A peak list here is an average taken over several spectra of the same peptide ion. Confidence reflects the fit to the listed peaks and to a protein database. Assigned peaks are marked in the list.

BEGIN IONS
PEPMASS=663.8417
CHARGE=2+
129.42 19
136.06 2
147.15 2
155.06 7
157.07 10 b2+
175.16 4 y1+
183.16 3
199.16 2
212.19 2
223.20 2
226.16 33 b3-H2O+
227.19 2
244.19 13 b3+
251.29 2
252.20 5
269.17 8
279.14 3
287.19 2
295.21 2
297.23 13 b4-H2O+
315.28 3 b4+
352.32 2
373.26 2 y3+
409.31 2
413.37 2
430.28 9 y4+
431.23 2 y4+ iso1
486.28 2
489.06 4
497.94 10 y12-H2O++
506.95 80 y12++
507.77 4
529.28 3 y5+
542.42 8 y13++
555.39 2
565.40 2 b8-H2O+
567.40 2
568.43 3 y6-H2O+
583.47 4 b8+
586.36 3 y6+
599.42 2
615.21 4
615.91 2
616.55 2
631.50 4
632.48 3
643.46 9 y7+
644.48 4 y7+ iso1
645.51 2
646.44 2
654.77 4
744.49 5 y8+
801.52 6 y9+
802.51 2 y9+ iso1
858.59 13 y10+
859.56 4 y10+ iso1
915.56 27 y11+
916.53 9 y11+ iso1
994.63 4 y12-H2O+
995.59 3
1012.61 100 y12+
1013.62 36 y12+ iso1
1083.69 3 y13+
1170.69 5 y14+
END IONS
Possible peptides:
#1 GVSAPGGGTGGVGPTR | 99%
Mods: none
Molecular formula: C54H91N19O20
Bond coverage: 13 of 15
Order not shown by the fragments: G1-V2, P14-T15

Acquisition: The sample derives from Zea mays. Ion dissociation was performed by HCD. Fragment masses are of low resolution, good to about 0.5 m/z.